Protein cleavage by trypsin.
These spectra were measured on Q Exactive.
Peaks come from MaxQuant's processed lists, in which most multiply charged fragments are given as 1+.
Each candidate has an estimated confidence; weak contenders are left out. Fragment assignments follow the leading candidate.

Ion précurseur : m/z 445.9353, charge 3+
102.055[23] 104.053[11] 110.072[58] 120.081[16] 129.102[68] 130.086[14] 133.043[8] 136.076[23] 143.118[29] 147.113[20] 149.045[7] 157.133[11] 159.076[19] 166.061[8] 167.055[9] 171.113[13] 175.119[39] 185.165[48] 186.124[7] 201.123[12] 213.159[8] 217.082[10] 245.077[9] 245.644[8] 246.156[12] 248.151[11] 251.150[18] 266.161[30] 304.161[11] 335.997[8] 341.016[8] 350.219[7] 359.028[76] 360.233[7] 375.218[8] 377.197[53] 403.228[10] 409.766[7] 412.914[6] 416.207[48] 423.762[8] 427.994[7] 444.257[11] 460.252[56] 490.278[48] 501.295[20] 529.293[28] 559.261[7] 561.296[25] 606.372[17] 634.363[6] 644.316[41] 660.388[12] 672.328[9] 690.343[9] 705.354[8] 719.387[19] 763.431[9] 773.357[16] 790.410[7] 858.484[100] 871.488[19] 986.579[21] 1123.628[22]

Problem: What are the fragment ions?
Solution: y1 +R (175.119); y2 +A (246.156); y3 +M (377.197); y4 +I (490.278); y4^2+ (245.644); y6 +GL (660.388); y8 +PT (858.484); y9 +K (986.579); y10 +H (1123.628); y10^3+ (375.218); y11^3+ +L (412.914); b2 +VL (213.159); b3 +H (350.219); b8^2+ (423.762); a2 (185.165); Imm-M (104.053); Imm-H (110.072)

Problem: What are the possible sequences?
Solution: VLHKPTGLIMAR, 0.99